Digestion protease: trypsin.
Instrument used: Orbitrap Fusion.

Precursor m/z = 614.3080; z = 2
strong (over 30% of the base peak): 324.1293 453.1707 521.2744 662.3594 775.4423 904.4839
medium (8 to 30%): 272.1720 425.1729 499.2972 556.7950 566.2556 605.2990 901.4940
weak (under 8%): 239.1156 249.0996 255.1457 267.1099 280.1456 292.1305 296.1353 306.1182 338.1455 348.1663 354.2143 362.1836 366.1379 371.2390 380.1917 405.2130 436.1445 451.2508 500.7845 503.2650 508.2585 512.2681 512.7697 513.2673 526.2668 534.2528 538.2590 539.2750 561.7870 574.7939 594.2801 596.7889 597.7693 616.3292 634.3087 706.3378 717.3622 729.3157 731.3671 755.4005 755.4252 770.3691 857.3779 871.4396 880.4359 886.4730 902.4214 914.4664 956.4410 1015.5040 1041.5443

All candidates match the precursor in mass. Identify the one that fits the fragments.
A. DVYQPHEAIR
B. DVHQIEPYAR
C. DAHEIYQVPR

DAHEIYQVPR, labeled C. Matched b and y ions stand at 1 for A, 1 for B and 15 for C.

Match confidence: very strong, 99%
Fragment ions:
* 249.10 = internal HE-H2O
* 255.15 = y2-NH3
* 267.11 = internal HE
* 272.17 = y2
* 292.13 = internal YQ
* 296.14 = a3
* 306.12 = b3-H2O
* 324.13 = b3
* 338.15 = internal AHE
* 354.21 = y3-NH3
* 362.18 = internal HEI-H2O
* 371.24 = y3
* 380.19 = internal HEI
* 405.21 = internal IYQ
* 453.17 = b4
* 499.30 = y4
* 512.27 = y8-H2O^2+
* 512.77 = y8-H2O^2+ isotope
* 513.27 = y8-H2O^2+ 2nd isotope
* 521.27 = y8^2+
* 534.25 = internal EIYQ
* 538.26 = a5
* 556.80 = y9^2+
* 566.26 = b5
* 605.30 = prec-H2O^2+
* 662.36 = y5
* 729.32 = b6
* 775.44 = y6
* 857.38 = b7
* 886.47 = y7-H2O
* 904.48 = y7
* 956.44 = b8
* 1041.54 = y8